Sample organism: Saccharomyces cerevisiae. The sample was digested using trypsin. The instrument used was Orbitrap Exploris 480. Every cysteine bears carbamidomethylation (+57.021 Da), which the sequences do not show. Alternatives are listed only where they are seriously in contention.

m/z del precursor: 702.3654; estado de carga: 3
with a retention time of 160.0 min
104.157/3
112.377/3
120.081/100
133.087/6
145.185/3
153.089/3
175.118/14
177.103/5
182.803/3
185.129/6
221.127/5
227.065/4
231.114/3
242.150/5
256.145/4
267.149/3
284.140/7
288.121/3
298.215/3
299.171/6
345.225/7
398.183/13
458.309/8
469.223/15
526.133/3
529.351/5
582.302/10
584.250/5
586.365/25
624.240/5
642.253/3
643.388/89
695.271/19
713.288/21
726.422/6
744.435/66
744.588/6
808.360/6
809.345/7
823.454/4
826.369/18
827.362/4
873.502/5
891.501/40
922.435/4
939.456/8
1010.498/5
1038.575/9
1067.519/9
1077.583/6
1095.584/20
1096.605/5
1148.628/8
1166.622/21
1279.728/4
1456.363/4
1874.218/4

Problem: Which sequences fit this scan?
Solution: EDPWNAIIAGFFTGGALAVR
Conf.: 99%

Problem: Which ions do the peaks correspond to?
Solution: imm(F) (120.081); y1 (175.118); int. AI (185.129); b2-H2O (227.065); int. IAG (242.150); int. PW-CO (256.145); int. PW (284.140); int. AII (298.215); int. NAI (299.171); y3 (345.225); int. PWN (398.183); y4 (458.309); y5 (529.351); int. PWNAI (582.302); y6 (586.365); b5-H2O (624.240); b5 (642.253); y7 (643.388); b6-H2O (695.271); b6 (713.288); y8-H2O (726.422); y8 (744.435); b7-H2O (808.360); b7-NH3 (809.345); b7 (826.369); y9-H2O (873.502); y9 (891.501); b8-NH3 (922.435); b8 (939.456); b9 (1010.498); y10 (1038.575); b10 (1067.519); y11-H2O (1077.583); y11 (1095.584); y12-H2O (1148.628); y12 (1166.622); y13 (1279.728)